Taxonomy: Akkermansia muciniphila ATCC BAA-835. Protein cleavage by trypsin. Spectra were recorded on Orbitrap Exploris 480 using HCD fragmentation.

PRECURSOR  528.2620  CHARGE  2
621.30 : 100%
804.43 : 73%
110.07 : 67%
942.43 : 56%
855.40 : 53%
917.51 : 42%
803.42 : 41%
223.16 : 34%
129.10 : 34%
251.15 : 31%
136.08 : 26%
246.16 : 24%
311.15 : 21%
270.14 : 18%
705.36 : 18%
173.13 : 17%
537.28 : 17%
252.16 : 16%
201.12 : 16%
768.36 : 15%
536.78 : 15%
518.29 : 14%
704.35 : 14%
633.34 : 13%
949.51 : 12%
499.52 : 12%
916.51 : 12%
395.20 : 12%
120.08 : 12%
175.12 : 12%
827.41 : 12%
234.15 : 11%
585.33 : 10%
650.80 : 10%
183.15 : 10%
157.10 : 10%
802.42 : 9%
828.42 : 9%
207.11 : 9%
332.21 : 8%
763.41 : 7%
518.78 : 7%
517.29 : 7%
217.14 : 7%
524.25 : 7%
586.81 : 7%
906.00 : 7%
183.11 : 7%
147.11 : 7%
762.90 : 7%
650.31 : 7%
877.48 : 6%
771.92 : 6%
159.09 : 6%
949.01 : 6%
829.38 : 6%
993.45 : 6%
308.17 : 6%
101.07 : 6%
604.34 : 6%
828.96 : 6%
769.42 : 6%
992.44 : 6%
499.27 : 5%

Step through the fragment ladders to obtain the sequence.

Converting the precursor at m/z 528.2620 (2+) to neutral mass gives 1054.509 Da.

y ladder (C-terminus first), start = water + proton (19.018):
y1 175.12: +156.10 = R
y3 395.20: +220.08 = possibly G + Y
y4 524.25: +129.05 = E
y5 621.30: +97.05 = P
y6 768.36: +147.06 = F
y7 855.40: +87.04 = S
y8 942.43: +87.03 = S
Between the last y ion and the whole peptide (MH+): 113.09 = L/I

That gives LSSFPE[gap 220.08]R; these steps do not settle the rest. L = Leu or Ile.

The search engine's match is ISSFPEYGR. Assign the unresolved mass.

Gap 220.08 -> YG (220.085)
The whole peptide comes to 1054.508 Da, against 1054.509 measured.

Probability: 99%
Assignments: 175.12 (y1+ +R) | 395.20 (y3+ +YG) | 524.25 (y4+ +E) | 621.30 (y5+ +P) | 311.15 (y5++) | 768.36 (y6+ +F) | 855.40 (y7+ +S) | 942.43 (y8+ +S) | 201.12 (b2+ +IS) | 183.11 (b2-H2O+) | 270.14 (b3-H2O+) | 173.13 (a2+) | 120.08 (Imm-F) | 136.08 (Imm-Y)